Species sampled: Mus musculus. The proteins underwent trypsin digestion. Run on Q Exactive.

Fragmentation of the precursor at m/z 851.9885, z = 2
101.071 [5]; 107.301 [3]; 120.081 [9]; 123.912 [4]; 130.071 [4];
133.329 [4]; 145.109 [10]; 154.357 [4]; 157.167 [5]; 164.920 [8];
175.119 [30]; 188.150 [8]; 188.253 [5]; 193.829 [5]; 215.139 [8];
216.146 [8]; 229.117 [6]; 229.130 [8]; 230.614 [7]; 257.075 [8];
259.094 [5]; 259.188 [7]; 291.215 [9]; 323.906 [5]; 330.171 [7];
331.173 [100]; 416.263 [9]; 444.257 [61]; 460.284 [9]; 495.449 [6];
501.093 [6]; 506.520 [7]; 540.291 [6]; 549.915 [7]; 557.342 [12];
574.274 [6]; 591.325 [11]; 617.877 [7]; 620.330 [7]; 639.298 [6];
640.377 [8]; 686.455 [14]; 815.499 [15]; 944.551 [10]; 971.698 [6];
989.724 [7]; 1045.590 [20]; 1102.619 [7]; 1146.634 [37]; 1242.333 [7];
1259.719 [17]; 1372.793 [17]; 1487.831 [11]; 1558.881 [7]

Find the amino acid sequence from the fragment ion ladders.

Precursor: m/z 851.9885; charge: 2+; neutral mass: 1701.962 Da.

y-ion series, C-terminus onward, starting at 19.018 (water plus a proton):
y1 175.119: +156.101 = R
y 460.284: +285.165 = a gap that fits V + W (order open)
y 686.455: +226.171 = perhaps L/I + L/I
y 815.499: +129.044 = E
y 1045.590: +230.091 = a gap that fits E + T, or M + V (order open)
y 1146.634: +101.044 = T
y 1259.719: +113.085 = L/I
y 1372.793: +113.074 = L/I
y 1487.831: +115.038 = D
Mass difference, last y ion to MH+: 215.14 = A with the terminal +144.10

b fragments, read from the N-terminus, starting with one proton (1.007):
b1 216.146: +215.139 = A with the terminal +144.10
b2 331.173: +115.027 = D
b3 444.257: +113.084 = L/I
b4 557.342: +113.085 = L/I

What the steps support is (itraq4)-ADLLT<gap 230.091>E<gap 226.171><gap 285.165>R; they leave the rest open. Read L as L or I.

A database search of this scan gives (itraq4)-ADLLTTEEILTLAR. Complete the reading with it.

Gap 230.091 -> TE (230.090)
Gap 226.171 -> IL (226.168)
Gap 285.165 -> TLA (285.169)
The whole peptide comes to 1701.963 Da, against 1701.962 measured.

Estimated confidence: 99%
Matched peaks: 331.173 (b2); 444.257 (b3); 1146.634 (y10); 175.119 (y1); 1045.590 (y9); 1372.793 (y12); 1259.719 (y11); 815.499 (y7); 686.455 (y6); 557.342 (b4); 1487.831 (y13); 145.109 (whole tag); 460.284 (y4); 416.263 (a3); 216.146 (b1); 215.139 (LT internal); 640.377 (b5-H2O); 229.130 (y2-NH3); 188.150 (a1); 229.117 (DL internal); 259.094 (EE internal)